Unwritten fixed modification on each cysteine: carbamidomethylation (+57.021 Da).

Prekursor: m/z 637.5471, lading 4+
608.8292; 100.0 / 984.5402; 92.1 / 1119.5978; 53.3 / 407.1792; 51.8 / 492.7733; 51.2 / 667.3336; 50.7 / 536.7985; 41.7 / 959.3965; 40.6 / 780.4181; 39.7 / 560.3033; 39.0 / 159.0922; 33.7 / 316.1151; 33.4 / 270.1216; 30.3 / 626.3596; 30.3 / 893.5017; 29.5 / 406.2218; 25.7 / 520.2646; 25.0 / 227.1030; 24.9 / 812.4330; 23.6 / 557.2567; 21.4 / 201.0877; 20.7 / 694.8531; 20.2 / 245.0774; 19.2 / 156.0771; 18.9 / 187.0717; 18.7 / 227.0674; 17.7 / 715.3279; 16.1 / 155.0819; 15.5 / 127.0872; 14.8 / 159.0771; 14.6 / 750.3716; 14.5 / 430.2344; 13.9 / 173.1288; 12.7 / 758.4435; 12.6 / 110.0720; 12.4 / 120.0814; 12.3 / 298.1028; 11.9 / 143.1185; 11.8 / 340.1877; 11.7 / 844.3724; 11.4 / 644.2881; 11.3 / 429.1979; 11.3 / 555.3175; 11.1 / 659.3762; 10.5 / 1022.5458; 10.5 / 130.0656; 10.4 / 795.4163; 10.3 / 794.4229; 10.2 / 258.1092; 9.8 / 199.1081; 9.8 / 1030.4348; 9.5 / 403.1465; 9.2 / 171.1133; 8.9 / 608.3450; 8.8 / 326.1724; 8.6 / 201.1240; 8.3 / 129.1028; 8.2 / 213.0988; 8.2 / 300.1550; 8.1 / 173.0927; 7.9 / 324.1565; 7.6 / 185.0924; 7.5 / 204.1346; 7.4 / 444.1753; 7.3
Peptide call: IGEEQSAEDAEDGPPELLFIHGGH
Certainty: high
Lower-ranked matches: n/a
Chemical formula: C110H163N29O41
Explained intensity: 70%
Precursor neutral mass: 2546.159 Da
Identified fragments:
608.8292; 100.0 = y11^2+ / 984.5402; 92.1 = n/a / 1119.5978; 53.3 = y10 / 407.1792; 51.8 = y4 / 492.7733; 51.2 = n/a / 667.3336; 50.7 = y6 / 536.7985; 41.7 = n/a / 959.3965; 40.6 = b9 / 780.4181; 39.7 = y7 / 560.3033; 39.0 = y10^2+ / 159.0922; 33.7 = n/a / 316.1151; 33.4 = internal GEE / 270.1216; 30.3 = y3 / 626.3596; 30.3 = n/a / 893.5017; 29.5 = y8 / 406.2218; 25.7 = y11^3+ / 520.2646; 25.0 = y5 / 227.1030; 24.9 = internal PE / 812.4330; 23.6 = n/a / 557.2567; 21.4 = b5 / 201.0877; 20.7 = internal AE / 694.8531; 20.2 = y13^2+ / 245.0774; 19.2 = internal ED / 156.0771; 18.9 = y1 / 187.0717; 18.7 = internal GE / 227.0674; 17.7 = internal ED-H2O / 715.3279; 16.1 = b7 / 155.0819; 15.5 = internal GP / 127.0872; 14.8 = internal GP-CO / 159.0771; 14.6 = internal SA / 750.3716; 14.5 = y14-H2O^2+ / 430.2344; 13.9 = n/a / 173.1288; 12.7 = n/a / 758.4435; 12.6 = n/a / 110.0720; 12.4 = immonium H / 120.0814; 12.3 = immonium F / 298.1028; 11.9 = internal GEE-H2O / 143.1185; 11.8 = a2 / 340.1877; 11.7 = internal PEL / 844.3724; 11.4 = b8 / 644.2881; 11.3 = b6 / 429.1979; 11.3 = b4 / 555.3175; 11.1 = n/a / 659.3762; 10.5 = n/a / 1022.5458; 10.5 = y9 / 130.0656; 10.4 = n/a / 795.4163; 10.3 = n/a / 794.4229; 10.2 = n/a / 258.1092; 9.8 = internal EQ / 199.1081; 9.8 = internal PE-CO / 1030.4348; 9.5 = b10 / 403.1465; 9.2 = internal SAED / 171.1133; 8.9 = b2 / 608.3450; 8.8 = n/a / 326.1724; 8.6 = n/a / 201.1240; 8.3 = n/a / 129.1028; 8.2 = n/a / 213.0988; 8.2 = y2 / 300.1550; 8.1 = b3 / 173.0927; 7.9 = internal AE-CO / 324.1565; 7.6 = internal PPE / 185.0924; 7.5 = n/a / 204.1346; 7.4 = n/a / 444.1753; 7.3 = internal GEEQ

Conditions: Sample organism: Homo sapiens. Fragmented by HCD.